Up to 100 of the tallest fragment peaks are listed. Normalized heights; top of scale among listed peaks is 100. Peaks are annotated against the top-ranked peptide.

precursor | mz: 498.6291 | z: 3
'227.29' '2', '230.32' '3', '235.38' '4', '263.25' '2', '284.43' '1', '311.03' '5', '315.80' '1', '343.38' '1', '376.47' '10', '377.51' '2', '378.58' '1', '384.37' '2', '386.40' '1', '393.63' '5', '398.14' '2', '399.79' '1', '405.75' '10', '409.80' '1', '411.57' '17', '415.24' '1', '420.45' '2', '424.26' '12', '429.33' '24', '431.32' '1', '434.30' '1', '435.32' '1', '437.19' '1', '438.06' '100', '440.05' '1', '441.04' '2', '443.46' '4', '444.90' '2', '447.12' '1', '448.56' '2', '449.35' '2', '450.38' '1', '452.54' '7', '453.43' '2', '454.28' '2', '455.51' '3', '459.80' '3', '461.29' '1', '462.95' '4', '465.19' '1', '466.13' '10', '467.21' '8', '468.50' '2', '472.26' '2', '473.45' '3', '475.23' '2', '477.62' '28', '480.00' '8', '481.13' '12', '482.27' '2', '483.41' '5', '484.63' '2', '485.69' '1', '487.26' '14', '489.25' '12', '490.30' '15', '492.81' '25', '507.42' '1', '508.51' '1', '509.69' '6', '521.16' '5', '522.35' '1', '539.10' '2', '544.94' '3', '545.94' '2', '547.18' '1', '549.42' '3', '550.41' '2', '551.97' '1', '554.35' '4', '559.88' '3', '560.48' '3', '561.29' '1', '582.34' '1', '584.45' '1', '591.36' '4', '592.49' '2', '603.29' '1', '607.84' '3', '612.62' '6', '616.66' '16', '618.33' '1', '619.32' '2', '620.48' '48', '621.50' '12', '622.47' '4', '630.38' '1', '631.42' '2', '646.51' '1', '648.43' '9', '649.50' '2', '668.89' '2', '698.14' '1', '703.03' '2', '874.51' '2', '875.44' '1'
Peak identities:
- b2, 263.25
- y1, 376.47
- y1 iso1, 377.51
- y7 3+, 411.57
- y6 2+, 438.06
- b6 2+, 452.54
- y2, 477.62
- precursor-H2O 3+, 492.81
- b8 2+, 559.88
- y3, 591.36
- y3 iso1, 592.49
- y7 2+, 616.66
- b3, 620.48
- b3 iso1, 621.50
- y4, 648.43
- y4 iso1, 649.50
- y6, 874.51
- y6 iso1, 875.44
Peptide matches: {"VYK(+229.16)PEGNTK(+229.16)": 0.98}
PTMs: a TMT 6/10/11-plex tag on K3 and a TMT 6/10/11-plex tag on K9 | Precursor mass error: -0.0 ppm | Matched intensity: 51% | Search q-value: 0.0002 | Protein: Prolyl endopeptidase FAP (Fap, P97321) | Location: 31-39 | Protein's organism: Mus musculus | Precursor neutral mass: 1492.865 Da

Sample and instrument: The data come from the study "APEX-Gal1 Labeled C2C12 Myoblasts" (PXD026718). Organism(s): Mus musculus. The digestion used trypsin. Instrument = Orbitrap Fusion; fragmentation = CID. Low-resolution MS/MS; allow 0.5 m/z on fragment masses.